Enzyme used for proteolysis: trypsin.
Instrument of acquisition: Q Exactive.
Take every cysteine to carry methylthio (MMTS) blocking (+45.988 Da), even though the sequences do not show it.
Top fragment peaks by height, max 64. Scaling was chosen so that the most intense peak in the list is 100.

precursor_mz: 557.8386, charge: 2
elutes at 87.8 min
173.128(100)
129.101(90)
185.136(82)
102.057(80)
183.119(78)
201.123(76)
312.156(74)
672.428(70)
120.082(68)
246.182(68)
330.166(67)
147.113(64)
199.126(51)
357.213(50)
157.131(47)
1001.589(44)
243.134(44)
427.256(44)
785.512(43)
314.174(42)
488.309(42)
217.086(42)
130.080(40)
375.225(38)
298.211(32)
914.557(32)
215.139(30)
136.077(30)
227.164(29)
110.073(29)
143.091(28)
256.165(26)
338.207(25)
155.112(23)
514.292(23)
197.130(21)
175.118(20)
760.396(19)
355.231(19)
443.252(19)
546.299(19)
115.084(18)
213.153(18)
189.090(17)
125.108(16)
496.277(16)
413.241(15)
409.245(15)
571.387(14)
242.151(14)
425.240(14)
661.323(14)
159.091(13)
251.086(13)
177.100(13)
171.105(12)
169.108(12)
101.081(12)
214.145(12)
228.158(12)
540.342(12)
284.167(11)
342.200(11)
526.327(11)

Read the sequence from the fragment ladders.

At charge 2+, a precursor m/z of 557.8386 gives a neutral mass of 1113.663 Da.

Stepping through the y ions from the C-terminus, beginning from water plus a proton (19.018):
y1 147.113: +128.095 = K
y2 246.182: +99.069 = V
y3 375.225: +129.043 = E
y4 488.309: +113.084 = L/I
y6 672.428: +184.119 = possibly A + L/I (order not shown)
y7 785.512: +113.084 = L/I
y8 914.557: +129.045 = E
y9 1001.589: +87.032 = S
MH+ exceeds the last y ion by 113.08, corresponding to L/I

b series, read from the N-terminus, starting from a proton (1.007):
b2 201.123: +200.116 = possibly L/I + S, or T + V (order not shown)
b3 330.166: +129.043 = E
b4 443.252: +113.086 = L/I

That gives LSEL<184.119>LEVK; these steps do not settle the rest. Leu and Ile weigh the same, so both are written L.

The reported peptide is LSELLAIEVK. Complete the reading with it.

The gap of 184.119 is LA, calculated 184.121.
The whole peptide comes to 1113.665 Da, against 1113.663 measured.

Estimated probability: 99%
Fragment annotation:
mz,ion
102.057,imm. E
147.113,y1
173.128,a2
201.123,b2
246.182,y2
298.211,internal LLA
312.156,b3-H2O
314.174,internal AIE
330.166,b3
357.213,y3-H2O
375.225,y3
413.241,internal AIEV
425.240,b4-H2O
427.256,internal ELLA
443.252,b4
488.309,y4
672.428,y6
785.512,y7
914.557,y8
1001.589,y9